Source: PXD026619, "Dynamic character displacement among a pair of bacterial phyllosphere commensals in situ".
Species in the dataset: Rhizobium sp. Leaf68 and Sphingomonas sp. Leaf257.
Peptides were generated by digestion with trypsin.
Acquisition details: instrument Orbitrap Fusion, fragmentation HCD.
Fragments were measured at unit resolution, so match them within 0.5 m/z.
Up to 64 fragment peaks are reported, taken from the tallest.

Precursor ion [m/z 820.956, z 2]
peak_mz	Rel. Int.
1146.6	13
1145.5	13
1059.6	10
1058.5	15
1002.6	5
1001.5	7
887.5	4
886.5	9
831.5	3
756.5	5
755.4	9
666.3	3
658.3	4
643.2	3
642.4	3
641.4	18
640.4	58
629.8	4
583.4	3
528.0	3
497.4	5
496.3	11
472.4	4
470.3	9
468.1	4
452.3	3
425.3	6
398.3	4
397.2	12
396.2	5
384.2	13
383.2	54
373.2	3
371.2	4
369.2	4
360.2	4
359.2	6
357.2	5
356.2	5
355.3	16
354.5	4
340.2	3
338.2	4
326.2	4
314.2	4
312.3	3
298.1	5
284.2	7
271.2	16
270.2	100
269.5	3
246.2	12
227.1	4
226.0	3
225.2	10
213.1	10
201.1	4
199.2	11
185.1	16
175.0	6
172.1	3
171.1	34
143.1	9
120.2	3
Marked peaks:
m/z 175.0: y1 +R
m/z 246.2: y2 +A
m/z 359.2: y3 +L
m/z 472.4: y4 +L
m/z 1058.5: y10
m/z 1145.5: y11 +S
m/z 629.8: y12(2+) +I
m/z 171.1: b2 +AV
m/z 270.2: b3 +V
m/z 383.2: b4 +I
m/z 496.3: b5 +I
m/z 583.4: b6 +S
m/z 143.1: a2
m/z 355.3: a4
m/z 640.4: y6 or b7
m/z 755.4: y7 or b8
m/z 886.5: y8 or b9
m/z 384.2: b4 isotope
m/z 497.4: b5 isotope
m/z 1059.6: y10 isotope
Leading candidate: AVVIISGDMDPALLAR, probability 0.99
Modified residues: none | Chemical formula: C72H125N19O22S | Calculated mass: 1639.8967 Da | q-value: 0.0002 | Protein: Insulinase family protein (N4G62_08800, A0ABU5LQB8)